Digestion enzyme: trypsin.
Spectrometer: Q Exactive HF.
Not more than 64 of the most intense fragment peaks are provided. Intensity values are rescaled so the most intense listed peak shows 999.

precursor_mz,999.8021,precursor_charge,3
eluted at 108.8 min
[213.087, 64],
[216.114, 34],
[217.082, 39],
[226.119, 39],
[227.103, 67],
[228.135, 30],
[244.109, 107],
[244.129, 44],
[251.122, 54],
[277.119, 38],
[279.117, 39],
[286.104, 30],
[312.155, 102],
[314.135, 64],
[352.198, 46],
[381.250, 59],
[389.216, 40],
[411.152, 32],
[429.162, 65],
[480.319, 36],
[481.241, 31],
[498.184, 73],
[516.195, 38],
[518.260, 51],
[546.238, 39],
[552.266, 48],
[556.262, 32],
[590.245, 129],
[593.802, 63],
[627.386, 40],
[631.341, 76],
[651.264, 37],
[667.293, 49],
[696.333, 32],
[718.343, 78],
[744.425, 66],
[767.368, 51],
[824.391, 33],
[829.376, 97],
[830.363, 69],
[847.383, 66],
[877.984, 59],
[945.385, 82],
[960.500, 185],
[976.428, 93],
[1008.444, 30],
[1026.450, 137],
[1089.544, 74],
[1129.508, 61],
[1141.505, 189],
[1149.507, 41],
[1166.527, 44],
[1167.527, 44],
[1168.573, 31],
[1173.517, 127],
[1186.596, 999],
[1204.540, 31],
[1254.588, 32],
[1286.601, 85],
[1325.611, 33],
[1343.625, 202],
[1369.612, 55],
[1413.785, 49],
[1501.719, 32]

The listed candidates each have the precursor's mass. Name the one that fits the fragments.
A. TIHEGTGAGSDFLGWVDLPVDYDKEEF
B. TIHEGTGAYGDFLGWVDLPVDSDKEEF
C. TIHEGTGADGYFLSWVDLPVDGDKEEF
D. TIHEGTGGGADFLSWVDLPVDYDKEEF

A. Matching the b and y ions to the spectrum gives 16 for A, 6 for B, 6 for C and 11 for D.

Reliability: almost certain, 99%
Annotated peaks:
y4 552.266
y5 667.293
y6 830.363
y7 945.385
y9 1141.505
y10 1254.588
y11 1369.612
b3 352.198
b4 481.241
b7 696.333
b8 767.368
b9 824.391
b11 1026.450
b12 1173.517
b13 1286.601
b14 1343.625
y2-H2O 277.119
y14-H2O(2+) 847.383
b11-H2O 1008.444
b14-H2O 1325.611
internal PVD 312.155
internal PVDYD 590.245
internal PVDYDK 718.343